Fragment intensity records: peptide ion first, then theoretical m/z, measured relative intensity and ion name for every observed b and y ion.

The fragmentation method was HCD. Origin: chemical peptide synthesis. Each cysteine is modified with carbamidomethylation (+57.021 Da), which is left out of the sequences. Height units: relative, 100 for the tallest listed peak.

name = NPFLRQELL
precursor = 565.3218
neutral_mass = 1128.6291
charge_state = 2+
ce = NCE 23
|ProductMz|rel. int.|assignment|
|---|---|---|
|1015.594|4|y8|
|998.542|23|b8|
|918.541|31|y7|
|885.458|45|b7|
|771.472|35|y6|
|756.415|6|b6|
|658.388|31|y5|
|628.357|7|b5|
|508.300|80|y8^2|
|502.287|3|y4|
|499.775|100|b8^2|
|472.255|7|b4|
|459.774|17|y7^2|
|443.233|56|b7^2|
|378.711|2|b6^2|
|374.229|1|y3|
|359.171|18|b3|
|245.186|24|y2|
|212.103|16|b2|
|132.102|25|y1|
END

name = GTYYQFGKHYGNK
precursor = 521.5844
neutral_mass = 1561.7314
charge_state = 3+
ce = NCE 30
|ProductMz|rel. int.|assignment|
|---|---|---|
|950.484|21|y8|
|803.416|11|y7|
|702.838|80|y11^2|
|621.307|100|y10^2|
|618.299|15|y5|
|539.775|19|y9^2|
|481.241|14|y4|
|475.746|14|y8^2|
|473.227|7|b8^2|
|402.212|11|y7^2|
|309.653|11|y5^2|
|159.076|26|b2|
|147.113|25|y1|
|131.081|28|y2^2|
END

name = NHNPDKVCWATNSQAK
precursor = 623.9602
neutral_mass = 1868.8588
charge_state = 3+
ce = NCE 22
|ProductMz|rel. int.|assignment|
|---|---|---|
|1164.547|3|y10|
|1065.478|6|y9|
|965.426|3|b8|
|905.448|16|y8|
|862.384|6|b15^2|
|826.865|4|b14^2|
|809.886|100|y14^2|
|805.395|6|b7|
|762.836|4|b13^2|
|752.864|93|y13^2|
|719.368|18|y7|
|706.327|4|b6|
|662.299|3|b11^2|
|648.331|23|y6|
|646.824|5|y11^2|
|611.775|14|b10^2|
|582.777|3|y10^2|
|578.232|4|b5|
|576.256|12|b9^2|
|547.283|5|y5|
|533.243|10|y9^2|
|483.217|19|b8^2|
|403.201|9|b7^2|
|366.152|29|b3|
|252.109|79|b2|
|218.150|5|y2|
|147.113|6|y1|
END

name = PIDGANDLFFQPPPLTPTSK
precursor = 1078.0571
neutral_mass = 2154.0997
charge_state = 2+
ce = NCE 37
|ProductMz|rel. int.|assignment|
|---|---|---|
|943.452|4|b9|
|937.535|100|y9|
|840.483|61|y8|
|796.384|7|b8|
|743.430|22|y7|
|683.299|31|b7|
|646.377|2|y6|
|568.273|13|b6|
|533.301|23|y10^2|
|533.293|23|y5|
|454.230|11|b5|
|432.245|77|y4|
|383.193|14|b4|
|335.193|14|y3|
|326.171|36|b3|
|234.145|24|y2|
|211.144|19|b2|
|147.113|9|y1|
END